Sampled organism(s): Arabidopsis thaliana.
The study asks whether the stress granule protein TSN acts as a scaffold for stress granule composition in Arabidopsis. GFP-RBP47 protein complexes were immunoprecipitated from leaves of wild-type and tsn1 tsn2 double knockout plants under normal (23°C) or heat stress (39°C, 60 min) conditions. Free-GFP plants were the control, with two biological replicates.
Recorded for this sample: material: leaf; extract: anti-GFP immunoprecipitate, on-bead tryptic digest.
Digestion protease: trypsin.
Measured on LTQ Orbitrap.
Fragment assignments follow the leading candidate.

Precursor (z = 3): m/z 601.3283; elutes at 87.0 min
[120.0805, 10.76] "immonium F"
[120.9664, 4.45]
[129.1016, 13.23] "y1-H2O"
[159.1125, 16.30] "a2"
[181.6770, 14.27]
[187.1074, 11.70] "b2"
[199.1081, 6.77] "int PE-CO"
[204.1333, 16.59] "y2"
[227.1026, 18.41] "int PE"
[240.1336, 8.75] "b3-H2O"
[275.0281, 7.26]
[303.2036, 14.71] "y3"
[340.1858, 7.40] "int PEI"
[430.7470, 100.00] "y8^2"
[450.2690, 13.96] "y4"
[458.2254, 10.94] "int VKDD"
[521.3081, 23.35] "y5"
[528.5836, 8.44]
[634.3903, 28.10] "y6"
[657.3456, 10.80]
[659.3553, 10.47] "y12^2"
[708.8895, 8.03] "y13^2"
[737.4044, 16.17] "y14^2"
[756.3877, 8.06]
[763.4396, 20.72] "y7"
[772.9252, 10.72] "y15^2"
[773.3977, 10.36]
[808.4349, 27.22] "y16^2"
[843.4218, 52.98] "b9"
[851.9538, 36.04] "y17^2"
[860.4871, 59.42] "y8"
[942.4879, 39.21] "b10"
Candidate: VSAAGVKDDVPEIAFVGK
Certainty: 99%
Molecular formula: C81H132N20O26
Monoisotopic mass: 1800.9622 Da
Precursor mass error: +0.5 ppm
Intensity explained: 90%
Backbone bonds with an ion: 14 of 17
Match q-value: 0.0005